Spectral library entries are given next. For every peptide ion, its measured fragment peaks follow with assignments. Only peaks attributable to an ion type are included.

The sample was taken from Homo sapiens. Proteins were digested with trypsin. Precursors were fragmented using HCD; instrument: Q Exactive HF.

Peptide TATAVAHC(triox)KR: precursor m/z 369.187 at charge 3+
• mz: 175.12 | intensity: 100 | assignment: y1
• mz: 145.10 | intensity: 85 | assignment: a2
• mz: 173.09 | intensity: 41 | assignment: b2
• mz: 303.21 | intensity: 28 | assignment: y2
• mz: 84.08 | intensity: 25 | assignment: imm K-NH3
• mz: 662.30 | intensity: 17 | assignment: y5
• mz: 381.19 | intensity: 16 | assignment: y6^2+
• mz: 110.07 | intensity: 15 | assignment: imm H
• mz: 467.23 | intensity: 12 | assignment: y8^2+
• mz: 416.71 | intensity: 11 | assignment: y7^2+
• mz: 454.21 | intensity: 11 | assignment: y3
• mz: 591.27 | intensity: 9 | assignment: y4
• mz: 761.37 | intensity: 9 | assignment: y6
• mz: 331.65 | intensity: 8 | assignment: y5^2+
• mz: 488.19 | intensity: 6 | assignment: internal AHC(triox)K
• mz: 296.14 | intensity: 6 | assignment: y4^2+
• mz: 112.09 | intensity: 5 | assignment: imm R-NH3
• mz: 493.75 | intensity: 5 | assignment: y9-H2O^2+
• mz: 155.08 | intensity: 5 | assignment: b2-H2O
• mz: 417.15 | intensity: 5 | assignment: internal HC(triox)K
• mz: 272.16 | intensity: 4 | assignment: internal TAV
Certainty: 0.90

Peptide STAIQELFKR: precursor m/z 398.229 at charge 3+
• mz: 86.10 | intensity: 100 | assignment: imm L/I
• mz: 120.08 | intensity: 30 | assignment: imm F
• mz: 157.13 | intensity: 23 | assignment: internal AI-CO
• mz: 820.47 | intensity: 22 | assignment: y6
• mz: 175.12 | intensity: 20 | assignment: y1
• mz: 402.23 | intensity: 19 | assignment: y6-NH3^2+
• mz: 692.41 | intensity: 17 | assignment: y5
• mz: 161.09 | intensity: 17 | assignment: a2
• mz: 84.08 | intensity: 16 | assignment: imm K-NH3
• mz: 84.04 | intensity: 12 | assignment: imm E-H2O
• mz: 401.73 | intensity: 11 | assignment: y6-H2O^2+
• mz: 467.28 | intensity: 11 | assignment: y7^2+
• mz: 502.80 | intensity: 11 | assignment: y8^2+
• mz: 189.09 | intensity: 10 | assignment: b2
• mz: 450.28 | intensity: 10 | assignment: y3
• mz: 563.37 | intensity: 10 | assignment: y4
• mz: 101.07 | intensity: 9 | assignment: imm Q
• mz: 171.08 | intensity: 8 | assignment: b2-H2O
• mz: 410.74 | intensity: 8 | assignment: y6^2+
• mz: 185.13 | intensity: 6 | assignment: internal AI
Certainty: 0.99

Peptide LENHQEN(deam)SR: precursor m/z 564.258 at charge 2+
• mz: 262.15 | intensity: 100 | assignment: y2
• mz: 443.20 | intensity: 37 | assignment: y7^2+
• mz: 634.28 | intensity: 35 | assignment: y5
• mz: 86.10 | intensity: 35 | assignment: imm L/I
• mz: 175.12 | intensity: 32 | assignment: y1
• mz: 110.07 | intensity: 30 | assignment: imm H
• mz: 555.74 | intensity: 28 | assignment: prec-NH3^2+
• mz: 386.17 | intensity: 25 | assignment: y6^2+
• mz: 885.38 | intensity: 25 | assignment: y7
• mz: 215.14 | intensity: 21 | assignment: a2
• mz: 771.34 | intensity: 21 | assignment: y6
• mz: 866.36 | intensity: 20 | assignment: b7
• mz: 243.13 | intensity: 18 | assignment: b2
• mz: 506.22 | intensity: 17 | assignment: y4
• mz: 434.68 | intensity: 15 | assignment: y7-NH3^2+
• mz: 507.71 | intensity: 15 | assignment: y8^2+
• mz: 498.71 | intensity: 14 | assignment: y8-H2O^2+
• mz: 499.21 | intensity: 13 | assignment: y8-NH3^2+
• mz: 252.11 | intensity: 10 | assignment: internal NH
• mz: 622.29 | intensity: 9 | assignment: b5
Certainty: 0.99